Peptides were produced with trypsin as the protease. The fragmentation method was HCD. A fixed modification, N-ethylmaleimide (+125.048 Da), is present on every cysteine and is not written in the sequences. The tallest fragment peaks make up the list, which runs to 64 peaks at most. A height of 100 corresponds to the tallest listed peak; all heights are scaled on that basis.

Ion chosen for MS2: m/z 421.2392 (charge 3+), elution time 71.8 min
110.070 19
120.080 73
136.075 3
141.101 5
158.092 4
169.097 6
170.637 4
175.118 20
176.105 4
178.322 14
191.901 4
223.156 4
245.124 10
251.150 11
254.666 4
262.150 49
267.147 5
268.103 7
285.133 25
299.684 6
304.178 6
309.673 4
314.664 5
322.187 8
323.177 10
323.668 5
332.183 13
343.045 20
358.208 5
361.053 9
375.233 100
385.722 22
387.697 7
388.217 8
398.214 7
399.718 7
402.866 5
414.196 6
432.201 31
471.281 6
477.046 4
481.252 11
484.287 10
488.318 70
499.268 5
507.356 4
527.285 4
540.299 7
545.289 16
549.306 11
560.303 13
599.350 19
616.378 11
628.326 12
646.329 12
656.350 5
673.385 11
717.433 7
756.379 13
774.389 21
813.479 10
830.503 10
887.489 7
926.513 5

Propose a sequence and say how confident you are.
FFHLTQLLSR (99%)

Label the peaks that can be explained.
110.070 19 imm. H
120.080 73 imm. F
136.075 3 unknown
141.101 5 unknown
158.092 4 y1-NH3
169.097 6 unknown
170.637 4 unknown
175.118 20 y1
176.105 4 unknown
178.322 14 unknown
191.901 4 unknown
223.156 4 HL-CO internal
245.124 10 y2-NH3
251.150 11 HL internal
254.666 4 unknown
262.150 49 y2
267.147 5 a2
268.103 7 unknown
285.133 25 FH internal
299.684 6 y5-H2O^2
304.178 6 unknown
309.673 4 unknown
314.664 5 b5-H2O^2
322.187 8 unknown
323.177 10 unknown
323.668 5 b5^2
332.183 13 unknown
343.045 20 unknown
358.208 5 y3-NH3
361.053 9 unknown
375.233 100 y3
385.722 22 unknown
387.697 7 b6^2
388.217 8 unknown
398.214 7 FHL internal
399.718 7 unknown
402.866 5 unknown
414.196 6 b3-H2O
432.201 31 b3
471.281 6 unknown
477.046 4 unknown
481.252 11 unknown
484.287 10 y8^2
488.318 70 y4
499.268 5 unknown
507.356 4 unknown
527.285 4 b4-H2O
540.299 7 unknown
545.289 16 b4
549.306 11 y9-NH3^2
560.303 13 unknown
599.350 19 y5-NH3
616.378 11 y5
628.326 12 b5-H2O
646.329 12 b5
656.350 5 unknown
673.385 11 unknown
717.433 7 y6
756.379 13 b6-H2O
774.389 21 b6
813.479 10 y7-NH3
830.503 10 y7
887.489 7 b7
926.513 5 unknown